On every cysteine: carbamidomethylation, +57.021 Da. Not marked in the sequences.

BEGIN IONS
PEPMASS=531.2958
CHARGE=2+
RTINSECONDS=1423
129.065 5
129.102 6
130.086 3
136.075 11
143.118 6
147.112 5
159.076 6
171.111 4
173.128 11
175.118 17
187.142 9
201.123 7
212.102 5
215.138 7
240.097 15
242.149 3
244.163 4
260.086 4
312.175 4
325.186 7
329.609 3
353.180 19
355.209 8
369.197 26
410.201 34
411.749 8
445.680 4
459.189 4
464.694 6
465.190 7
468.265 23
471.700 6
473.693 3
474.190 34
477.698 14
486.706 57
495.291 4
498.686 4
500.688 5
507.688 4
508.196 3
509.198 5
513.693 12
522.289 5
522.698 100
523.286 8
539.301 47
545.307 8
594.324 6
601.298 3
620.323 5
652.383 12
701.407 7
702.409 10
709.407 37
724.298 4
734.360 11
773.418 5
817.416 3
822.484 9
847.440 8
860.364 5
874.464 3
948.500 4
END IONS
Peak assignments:
175.118 y1 +R
312.175 y2 +H
369.197 y3 +G
468.265 y4 +V
539.301 y5 +A
652.383 y6 +L
709.407 y7 +G
355.209 y7 2+
822.484 y8 +L
411.749 y8 2+
240.097 b2 +(-18.01)-EQ
353.180 b3 +L
410.201 b4 +G
523.286 b5 +L
594.324 b6 +A
212.102 a2
325.186 a3
495.291 a5
522.289 precursor-H2O 2+
242.149 int(GLA)
Peptide call: (-18.01)-EQLGLAVGHR (75%)
Measured neutral mass: 1060.577 Da

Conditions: Species sampled: Caenorhabditis elegans. Sample details: material: embryos; treatment: heat stress (26 °C); extract: GFP-Trap immunoprecipitation. Peptides were produced with trypsin as the protease. The spectra come from Orbitrap Exploris 480, and fragmentation was by HCD.